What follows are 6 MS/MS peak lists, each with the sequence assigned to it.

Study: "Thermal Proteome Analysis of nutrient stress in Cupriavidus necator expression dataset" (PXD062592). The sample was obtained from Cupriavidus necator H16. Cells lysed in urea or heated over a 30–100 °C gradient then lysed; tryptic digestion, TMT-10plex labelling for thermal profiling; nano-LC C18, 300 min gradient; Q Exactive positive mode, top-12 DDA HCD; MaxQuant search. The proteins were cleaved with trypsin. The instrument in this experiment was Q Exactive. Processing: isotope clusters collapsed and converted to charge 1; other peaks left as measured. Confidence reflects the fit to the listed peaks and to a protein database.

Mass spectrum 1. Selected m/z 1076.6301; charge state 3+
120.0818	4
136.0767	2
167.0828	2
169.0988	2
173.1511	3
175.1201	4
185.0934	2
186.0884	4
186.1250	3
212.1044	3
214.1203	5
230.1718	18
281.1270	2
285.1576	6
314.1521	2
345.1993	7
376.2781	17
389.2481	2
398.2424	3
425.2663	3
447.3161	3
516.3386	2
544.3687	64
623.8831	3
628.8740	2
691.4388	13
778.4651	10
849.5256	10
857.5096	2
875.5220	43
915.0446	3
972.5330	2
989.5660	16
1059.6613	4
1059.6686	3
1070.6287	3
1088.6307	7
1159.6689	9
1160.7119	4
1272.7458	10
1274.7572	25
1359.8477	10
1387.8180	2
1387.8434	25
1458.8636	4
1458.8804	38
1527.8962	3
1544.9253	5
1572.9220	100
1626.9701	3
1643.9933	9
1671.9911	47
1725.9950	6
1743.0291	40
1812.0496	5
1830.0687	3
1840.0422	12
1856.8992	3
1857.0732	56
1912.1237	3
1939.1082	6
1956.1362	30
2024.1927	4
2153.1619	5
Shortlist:
- [TMT6plex]-DFK[TMT6plex]PITNLANVANVIAVNPSFPAK[TMT6plex] - 99%
Molecular formula: C141[13C]12H246N33[15N]3O39
Measured neutral mass: 3226.868 Da
Assignments: 376.2781 [y1] | 447.3161 [y2] | 544.3687 [y3] | 691.4388 [y4] | 778.4651 [y5] | 875.5220 [y6] | 989.5660 [y7] | 1088.6307 [y8] | 1159.6689 [y9] | 1272.7458 [y10] | 345.1993 [b1] | 849.5256 [b3] | 425.2663 [b3^2] | 1059.6613 [b5] | 1160.7119 [b6] | 1274.7572 [b7] | 1387.8434 [b8] | 1458.8804 [b9] | 1572.9220 [b10] | 1671.9911 [b11] | 1743.0291 [b12] | 1857.0732 [b13] | 1956.1362 [b14] | 1070.6287 [b16^2] | 857.5096 [y6-H2O] | 972.5330 [y7-NH3] | 628.8740 [b7-H2O^2] | 1725.9950 [b12-NH3] | 1840.0422 [b13-NH3] | 1939.1082 [b14-NH3] | 1359.8477 [a8] | 1544.9253 [a10] | 1643.9933 [a11] | 167.0828 [int(PS-H2O)] | 169.0988 [int(PA)] | 185.0934 [int(PS)] | 186.0884 [int(AN)] | 186.1250 [int(NV-CO)] | 212.1044 [int(NP)] | 214.1203 [int(NV)] | 285.1576 [int(ANV)] | 398.2424 [int(LANV)] | 120.0818 [imm(F)] | 230.1718 [cleaved tag]

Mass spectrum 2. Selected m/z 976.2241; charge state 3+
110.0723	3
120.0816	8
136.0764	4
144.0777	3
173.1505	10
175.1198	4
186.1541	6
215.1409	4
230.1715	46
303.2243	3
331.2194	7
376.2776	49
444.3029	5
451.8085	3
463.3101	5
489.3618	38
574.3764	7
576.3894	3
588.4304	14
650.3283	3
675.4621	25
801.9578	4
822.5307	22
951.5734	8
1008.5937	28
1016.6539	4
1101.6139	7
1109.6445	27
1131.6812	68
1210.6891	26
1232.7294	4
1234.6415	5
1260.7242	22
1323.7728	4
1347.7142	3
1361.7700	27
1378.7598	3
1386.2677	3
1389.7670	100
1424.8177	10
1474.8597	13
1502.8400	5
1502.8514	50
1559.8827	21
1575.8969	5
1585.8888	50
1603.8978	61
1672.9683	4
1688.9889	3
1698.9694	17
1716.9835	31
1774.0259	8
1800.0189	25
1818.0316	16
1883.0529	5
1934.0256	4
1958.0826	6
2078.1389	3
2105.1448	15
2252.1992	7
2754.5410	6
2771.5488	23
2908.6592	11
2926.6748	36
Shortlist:
- [TMT6plex]-TLTK[TMT6plex]NDEEITLTTGEFSVLK[TMT6plex] - 99%
Molecular formula: C122[13C]12H223N26[15N]3O42
Measured neutral mass: 2925.650 Da
Assignments: 376.2776 [y1] | 489.3618 [y2] | 588.4304 [y3] | 675.4621 [y4] | 822.5307 [y5] | 951.5734 [y6] | 1008.5937 [y7] | 1109.6445 [y8] | 1210.6891 [y9] | 1323.7728 [y10] | 1424.8177 [y11] | 331.2194 [b1] | 444.3029 [b2] | 451.8085 [b4^2] | 1016.6539 [b5] | 1131.6812 [b6] | 1260.7242 [b7] | 1389.7670 [b8] | 1502.8514 [b9] | 1603.8978 [b10] | 1716.9835 [b11] | 1818.0316 [b12] | 2105.1448 [b15] | 2252.1992 [b16] | 1585.8888 [b10-H2O] | 1698.9694 [b11-H2O] | 1800.0189 [b12-H2O] | 1958.0826 [b14-H2O] | 303.2243 [a1] | 1232.7294 [a7] | 1361.7700 [a8] | 1474.8597 [a9] | 1575.8969 [a10] | 1688.9889 [a11] | 2926.6748 [precursor] | 215.1409 [int(LT)] | 120.0816 [imm(F)] | 230.1715 [cleaved tag]

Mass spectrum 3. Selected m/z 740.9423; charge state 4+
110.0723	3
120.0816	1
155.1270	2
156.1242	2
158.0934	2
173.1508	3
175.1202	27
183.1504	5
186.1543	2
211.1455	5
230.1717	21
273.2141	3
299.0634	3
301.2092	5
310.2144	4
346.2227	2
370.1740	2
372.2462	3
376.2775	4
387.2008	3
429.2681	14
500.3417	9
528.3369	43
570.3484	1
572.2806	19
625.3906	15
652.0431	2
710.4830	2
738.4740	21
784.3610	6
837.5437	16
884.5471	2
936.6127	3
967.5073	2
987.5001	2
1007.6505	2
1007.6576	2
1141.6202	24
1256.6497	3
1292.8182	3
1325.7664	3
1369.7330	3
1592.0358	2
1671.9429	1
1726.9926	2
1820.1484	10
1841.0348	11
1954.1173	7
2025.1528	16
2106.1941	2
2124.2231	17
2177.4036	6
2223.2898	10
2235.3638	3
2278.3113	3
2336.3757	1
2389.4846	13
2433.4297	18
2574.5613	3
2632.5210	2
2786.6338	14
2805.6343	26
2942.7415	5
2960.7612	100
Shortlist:
- [TMT6plex]-AAGVPIVVAINK[TMT6plex]IDK[TMT6plex]PDANPDR - 99%
Molecular formula: C124[13C]12H229N32[15N]3O37
Measured neutral mass: 2959.740 Da
Assignments: 175.1202 [y1] | 387.2008 [y3] | 572.2806 [y5] | 784.3610 [y7] | 1141.6202 [y8] | 1256.6497 [y9] | 1369.7330 [y10] | 1726.9926 [y11] | 1841.0348 [y12] | 1954.1173 [y13] | 652.0431 [y13^3] | 2025.1528 [y14] | 2124.2231 [y15] | 2223.2898 [y16] | 2336.3757 [y17] | 2433.4297 [y18] | 301.2092 [b1] | 372.2462 [b2] | 429.2681 [b3] | 528.3369 [b4] | 625.3906 [b5] | 738.4740 [b6] | 837.5437 [b7] | 936.6127 [b8] | 1007.6505 [b9] | 1592.0358 [b12] | 1820.1484 [b14] | 2177.4036 [b15] | 2389.4846 [b17] | 2574.5613 [b19] | 2786.6338 [b21] | 158.0934 [y1-NH3] | 370.1740 [y3-NH3] | 273.2141 [a1] | 500.3417 [a4] | 710.4830 [a6] | 2960.7612 [precursor] | 183.1504 [int(PI-CO)] | 211.1455 [int(PI)] | 310.2144 [int(VPI)] | 570.3484 [int(DK[TMT6plex]P)] | 230.1717 [cleaved tag]

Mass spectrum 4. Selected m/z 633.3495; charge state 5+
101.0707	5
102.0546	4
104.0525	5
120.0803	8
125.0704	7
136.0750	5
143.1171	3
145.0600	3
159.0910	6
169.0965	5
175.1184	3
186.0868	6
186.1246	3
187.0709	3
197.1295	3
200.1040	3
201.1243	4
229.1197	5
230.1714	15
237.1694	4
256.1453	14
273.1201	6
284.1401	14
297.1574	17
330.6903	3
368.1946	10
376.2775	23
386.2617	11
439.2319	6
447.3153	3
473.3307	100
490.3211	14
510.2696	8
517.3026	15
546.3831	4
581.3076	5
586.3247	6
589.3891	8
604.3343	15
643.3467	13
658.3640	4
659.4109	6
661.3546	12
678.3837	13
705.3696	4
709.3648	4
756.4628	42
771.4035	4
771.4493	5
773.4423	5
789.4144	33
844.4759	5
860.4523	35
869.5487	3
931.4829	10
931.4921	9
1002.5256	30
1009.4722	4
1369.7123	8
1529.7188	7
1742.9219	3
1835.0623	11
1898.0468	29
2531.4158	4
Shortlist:
- [TMT6plex]-GVMSGQAAAPAQAAAAGAGGGELGLLPWPK[TMT6plex] - 90%
Molecular formula: C135[13C]8H230N36[15N]2O40S
Measured neutral mass: 3161.711 Da
Assignments: 376.2775 [y1] | 473.3307 [y2] | 237.1694 [y2^2] | 659.4109 [y3] | 756.4628 [y4] | 869.5487 [y5] | 386.2617 [b2] | 517.3026 [b3] | 604.3343 [b4] | 661.3546 [b5] | 789.4144 [b6] | 860.4523 [b7] | 931.4829 [b8] | 1002.5256 [b9] | 1369.7123 [b13] | 586.3247 [b4-H2O] | 643.3467 [b5-H2O] | 771.4035 [b6-H2O] | 145.0600 [int(SG)] | 169.0965 [int(AP)] | 186.0868 [int(GQ)] | 187.0709 [int(GE)] | 200.1040 [int(QA)] | 256.1453 [int(PW-CO)] | 273.1201 [int(SGQ)] | 284.1401 [int(PW)] | 297.1574 [int(PAQ)] | 368.1946 [int(APAQ)] | 439.2319 [int(PAQAA)] | 510.2696 [int(PAQAAA)] | 101.0707 [imm(Q)] | 102.0546 [imm(E)] | 104.0525 [imm(M)] | 159.0910 [imm(W)] | 230.1714 [cleaved tag]

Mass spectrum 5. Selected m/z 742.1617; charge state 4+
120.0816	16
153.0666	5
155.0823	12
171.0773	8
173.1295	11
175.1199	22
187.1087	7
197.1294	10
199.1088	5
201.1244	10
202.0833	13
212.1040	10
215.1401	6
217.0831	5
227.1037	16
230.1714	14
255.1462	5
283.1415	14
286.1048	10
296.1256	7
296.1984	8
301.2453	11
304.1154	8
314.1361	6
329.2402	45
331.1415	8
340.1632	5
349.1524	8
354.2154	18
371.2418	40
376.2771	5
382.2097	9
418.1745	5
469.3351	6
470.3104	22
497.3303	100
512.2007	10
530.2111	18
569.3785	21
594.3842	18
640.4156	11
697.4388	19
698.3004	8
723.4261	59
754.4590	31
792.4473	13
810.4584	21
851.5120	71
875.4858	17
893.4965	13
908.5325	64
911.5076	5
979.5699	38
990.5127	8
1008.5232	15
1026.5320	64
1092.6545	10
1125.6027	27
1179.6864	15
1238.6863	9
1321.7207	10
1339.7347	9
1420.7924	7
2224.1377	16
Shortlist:
- [TMT6plex]-VPAPESTDVLTVSNFSLAGPGGAVVPVR - 99%
Molecular formula: C130[13C]4H218N33[15N]O41
Measured neutral mass: 2964.618 Da
Assignments: 175.1199 [y1] | 371.2418 [y3] | 470.3104 [y4] | 569.3785 [y5] | 640.4156 [y6] | 697.4388 [y7] | 754.4590 [y8] | 851.5120 [y9] | 908.5325 [y10] | 979.5699 [y11] | 1092.6545 [y12] | 1179.6864 [y13] | 329.2402 [b1] | 497.3303 [b3] | 594.3842 [b4] | 723.4261 [b5] | 810.4584 [b6] | 911.5076 [b7] | 1026.5320 [b8] | 1125.6027 [b9] | 1238.6863 [b10] | 1339.7347 [b11] | 354.2154 [y3-NH3] | 792.4473 [b6-H2O] | 893.4965 [b7-H2O] | 1008.5232 [b8-H2O] | 1321.7207 [b11-H2O] | 1420.7924 [b12-H2O] | 301.2453 [a1] | 469.3351 [a3] | 155.0823 [int(GP)] | 173.1295 [int(TV-CO)] | 187.1087 [int(VS)] | 197.1294 [int(VP)] | 199.1088 [int(PE-CO)] | 201.1244 [int(TV)] | 202.0833 [int(SN)] | 212.1040 [int(GPG)] | 215.1401 [int(LT)] | 217.0831 [int(ES)] | 227.1037 [int(PE)] | 283.1415 [int(AGPG)] | 286.1048 [int(STD-H2O)] | 296.1256 [int(PES-H2O)] | 296.1984 [int(VVP)] | 304.1154 [int(STD)] | 314.1361 [int(PES)] | 331.1415 [int(SNF-H2O)] | 349.1524 [int(SNF)] | 382.2097 [int(PGGAV)] | 530.2111 [int(PESTD)] | 120.0816 [imm(F)] | 230.1714 [cleaved tag]

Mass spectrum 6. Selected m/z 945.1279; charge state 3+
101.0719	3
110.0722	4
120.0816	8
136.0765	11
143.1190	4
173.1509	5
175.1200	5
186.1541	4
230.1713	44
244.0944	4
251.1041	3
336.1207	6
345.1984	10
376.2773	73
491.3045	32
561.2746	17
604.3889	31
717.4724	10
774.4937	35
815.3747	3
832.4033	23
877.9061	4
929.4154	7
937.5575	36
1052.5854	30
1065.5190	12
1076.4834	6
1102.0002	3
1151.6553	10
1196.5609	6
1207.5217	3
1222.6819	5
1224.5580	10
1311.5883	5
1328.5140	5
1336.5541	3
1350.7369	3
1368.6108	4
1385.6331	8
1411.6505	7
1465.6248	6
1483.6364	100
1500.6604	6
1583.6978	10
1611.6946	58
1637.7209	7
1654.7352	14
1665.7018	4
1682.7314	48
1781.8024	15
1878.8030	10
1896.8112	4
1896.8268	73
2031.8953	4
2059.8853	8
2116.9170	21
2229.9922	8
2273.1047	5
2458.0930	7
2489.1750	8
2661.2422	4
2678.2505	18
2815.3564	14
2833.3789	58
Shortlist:
- [TMT6plex]-DTDRDNFMSGDQAVDYGLIDK[TMT6plex] - 99%
Molecular formula: C115[13C]8H191N29[15N]2O43S
Measured neutral mass: 2832.362 Da
Assignments: 376.2773 [y1] | 491.3045 [y2] | 604.3889 [y3] | 717.4724 [y4] | 774.4937 [y5] | 937.5575 [y6] | 1052.5854 [y7] | 1151.6553 [y8] | 1222.6819 [y9] | 2273.1047 [y18] | 2489.1750 [y20] | 345.1984 [b1] | 561.2746 [b3] | 832.4033 [b5] | 1224.5580 [b8] | 1311.5883 [b9] | 1368.6108 [b10] | 1483.6364 [b11] | 1611.6946 [b12] | 1682.7314 [b13] | 1781.8024 [b14] | 1896.8268 [b15] | 2059.8853 [b16] | 2116.9170 [b17] | 2229.9922 [b18] | 2458.0930 [b20] | 815.3747 [b5-NH3] | 929.4154 [b6-NH3] | 1076.4834 [b7-NH3] | 1207.5217 [b8-NH3] | 1465.6248 [b11-H2O] | 1665.7018 [b13-NH3] | 1878.8030 [b15-H2O] | 1196.5609 [a8] | 1583.6978 [a12] | 1654.7352 [a13] | 2031.8953 [a16] | 2833.3789 [precursor] | 244.0944 [int(DQ)] | 336.1207 [int(DYG)] | 101.0719 [imm(Q)] | 120.0816 [imm(F)] | 136.0765 [imm(Y)] | 230.1713 [cleaved tag]